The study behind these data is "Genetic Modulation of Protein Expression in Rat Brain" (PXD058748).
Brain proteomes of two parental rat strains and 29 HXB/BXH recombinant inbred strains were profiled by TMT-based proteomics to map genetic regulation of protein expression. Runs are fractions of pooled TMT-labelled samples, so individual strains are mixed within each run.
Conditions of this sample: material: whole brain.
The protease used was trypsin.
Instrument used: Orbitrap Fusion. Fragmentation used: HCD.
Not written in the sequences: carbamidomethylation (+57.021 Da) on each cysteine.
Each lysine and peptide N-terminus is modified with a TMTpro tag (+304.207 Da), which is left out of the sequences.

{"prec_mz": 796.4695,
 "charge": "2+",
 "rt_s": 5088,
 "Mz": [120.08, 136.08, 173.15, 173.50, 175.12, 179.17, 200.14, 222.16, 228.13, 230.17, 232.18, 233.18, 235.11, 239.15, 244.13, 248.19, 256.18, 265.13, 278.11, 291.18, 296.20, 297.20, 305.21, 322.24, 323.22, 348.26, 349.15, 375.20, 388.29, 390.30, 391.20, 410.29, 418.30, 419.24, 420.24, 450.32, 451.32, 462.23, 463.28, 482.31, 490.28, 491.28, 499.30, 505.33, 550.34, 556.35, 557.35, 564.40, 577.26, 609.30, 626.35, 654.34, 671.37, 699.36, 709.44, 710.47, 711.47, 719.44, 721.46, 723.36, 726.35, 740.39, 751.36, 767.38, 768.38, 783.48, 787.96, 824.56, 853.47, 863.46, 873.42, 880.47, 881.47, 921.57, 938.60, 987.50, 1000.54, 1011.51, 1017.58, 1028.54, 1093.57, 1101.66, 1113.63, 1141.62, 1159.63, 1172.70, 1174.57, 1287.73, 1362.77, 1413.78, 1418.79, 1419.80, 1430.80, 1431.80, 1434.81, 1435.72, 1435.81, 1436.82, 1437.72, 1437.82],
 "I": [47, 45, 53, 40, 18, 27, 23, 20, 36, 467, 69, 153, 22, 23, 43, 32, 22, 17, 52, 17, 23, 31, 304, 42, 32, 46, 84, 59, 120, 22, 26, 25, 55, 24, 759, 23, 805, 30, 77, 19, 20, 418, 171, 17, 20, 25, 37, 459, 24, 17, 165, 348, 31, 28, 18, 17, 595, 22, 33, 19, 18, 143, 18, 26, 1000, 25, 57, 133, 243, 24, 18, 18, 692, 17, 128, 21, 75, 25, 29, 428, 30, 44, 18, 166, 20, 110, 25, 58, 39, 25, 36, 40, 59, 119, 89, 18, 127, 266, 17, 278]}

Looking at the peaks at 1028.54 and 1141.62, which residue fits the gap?
The match is leucine or isoleucine (L/I): gap 113.08, residue mass 113.08.

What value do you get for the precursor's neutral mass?
First m/z − 1.00728, then × 2: 1590.924 Da.

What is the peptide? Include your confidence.
DAYNIFLK (confident, 99%)

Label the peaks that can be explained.
768.38	b4
451.32	y1
420.24	b1
881.47	b5
711.47	y3
564.40	y2
1028.54	b6
491.28	b2
654.34	b3
305.21	intact tag
853.47	a5
1141.62	b7
626.35	a3
740.39	a4
824.56	y4
938.60	y5
1172.70	y7
349.15	int AYN
463.28	a2
1000.54	a6
375.20	int NIF
787.96	parent-NH3 2+
278.11	int YN
120.08	F immonium
136.08	Y immonium
1101.66	y6
228.13	int NI
462.23	int AYNI
391.20	int YNI
1011.51	b6-NH3
863.46	b5-H2O
200.14	int NI-CO
235.11	int AY
1113.63	a7
751.36	b4-NH3
921.57	y5-NH3